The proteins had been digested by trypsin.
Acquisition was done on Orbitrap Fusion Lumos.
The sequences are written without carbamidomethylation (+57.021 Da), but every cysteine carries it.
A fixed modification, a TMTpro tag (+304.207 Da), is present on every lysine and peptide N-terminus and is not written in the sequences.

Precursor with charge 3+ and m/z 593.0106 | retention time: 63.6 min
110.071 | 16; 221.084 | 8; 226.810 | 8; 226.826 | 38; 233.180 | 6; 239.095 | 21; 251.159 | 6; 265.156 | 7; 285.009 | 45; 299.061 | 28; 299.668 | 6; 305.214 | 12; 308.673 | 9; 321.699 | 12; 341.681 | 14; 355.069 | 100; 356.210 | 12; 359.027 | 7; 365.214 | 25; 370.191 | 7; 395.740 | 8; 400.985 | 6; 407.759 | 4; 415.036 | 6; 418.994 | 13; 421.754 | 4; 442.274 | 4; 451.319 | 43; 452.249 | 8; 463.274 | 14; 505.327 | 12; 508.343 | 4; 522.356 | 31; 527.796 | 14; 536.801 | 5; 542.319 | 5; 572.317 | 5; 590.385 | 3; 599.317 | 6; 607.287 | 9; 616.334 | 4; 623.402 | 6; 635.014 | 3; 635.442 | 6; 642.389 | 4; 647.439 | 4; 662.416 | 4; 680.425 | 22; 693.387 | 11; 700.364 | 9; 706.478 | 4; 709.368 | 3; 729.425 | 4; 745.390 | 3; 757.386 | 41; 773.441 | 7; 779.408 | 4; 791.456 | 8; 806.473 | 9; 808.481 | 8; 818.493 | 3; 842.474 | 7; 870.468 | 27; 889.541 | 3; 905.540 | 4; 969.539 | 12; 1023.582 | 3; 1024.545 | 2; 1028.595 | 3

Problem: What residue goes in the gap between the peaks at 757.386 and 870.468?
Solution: They sit 113.082 apart, and that matches leucine or isoleucine (L/I) (residue mass 113.084).

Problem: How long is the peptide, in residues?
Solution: Residues: 11.

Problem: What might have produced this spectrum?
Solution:
1. M(ox)FTGIVQGTAK, secure

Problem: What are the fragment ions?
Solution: 451.32: y(1), 757.39: b(4), 522.36: y(2), 870.47: b(5), 680.43: y(4), 505.33: y(2)-17, 305.21: tag ion, 969.54: b(6), 693.39: b(4)-64, 806.47: b(5)-64, 700.36: b(3), 791.46: y(5)-17, 452.25: b(1), 395.74: y(5)-18^2+, 808.48: y(5), 842.47: a(5), 599.32: b(2), 623.40: y(3), 662.42: y(4)-18, 905.54: b(6)-64, 889.54: y(6)-18

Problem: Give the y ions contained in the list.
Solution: y1, y2, y3, y4 and y5.